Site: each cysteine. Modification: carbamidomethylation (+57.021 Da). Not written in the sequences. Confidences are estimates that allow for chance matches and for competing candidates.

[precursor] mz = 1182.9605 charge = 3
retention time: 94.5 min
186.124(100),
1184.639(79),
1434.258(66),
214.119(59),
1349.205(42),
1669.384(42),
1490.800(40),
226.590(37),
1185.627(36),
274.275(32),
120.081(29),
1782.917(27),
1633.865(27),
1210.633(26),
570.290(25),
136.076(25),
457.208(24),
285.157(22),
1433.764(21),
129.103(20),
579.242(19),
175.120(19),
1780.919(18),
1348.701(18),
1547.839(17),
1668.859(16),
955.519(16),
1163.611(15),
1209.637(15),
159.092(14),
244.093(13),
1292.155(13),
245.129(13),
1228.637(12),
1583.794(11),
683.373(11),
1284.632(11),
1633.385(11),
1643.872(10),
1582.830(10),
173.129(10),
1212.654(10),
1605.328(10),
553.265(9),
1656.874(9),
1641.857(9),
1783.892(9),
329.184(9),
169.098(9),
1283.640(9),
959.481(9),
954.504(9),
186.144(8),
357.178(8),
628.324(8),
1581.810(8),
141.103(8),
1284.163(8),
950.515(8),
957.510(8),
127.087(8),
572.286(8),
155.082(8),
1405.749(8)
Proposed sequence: NVAGDIIGIIQESSEIKPTPFQPYTEVFGIQR (fairly high)
Modifications: none; Formula: C161H252N40O50; Precursor error: +5.4 ppm; Bonds covered: 9 of 31; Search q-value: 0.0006; Measured neutral mass: 3545.860 Da; Stretches of unproven order: N1-V2, G4-D5, G8-I16, K17-T19, P20-Q22, P23-Q31
Annotation: {"a(2)": 186.124, "b(2)": 214.119, "F immonium": 120.081, "b(6)": 570.290, "Y immonium": 136.076, "b(5)": 457.208, "b(3)": 285.157, "y(1)": 175.120, "y(10)": 1209.637, "int. AGD": 244.093, "b(7)": 683.373, "b(6)-17": 553.265, "y(16)(2+)": 954.504, "int. AGDI": 357.178, "y(13)": 1581.810}

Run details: Species sampled: Arabidopsis thaliana. The proteins were cleaved with trypsin. Instrument = Orbitrap Exploris 240; fragmentation = HCD.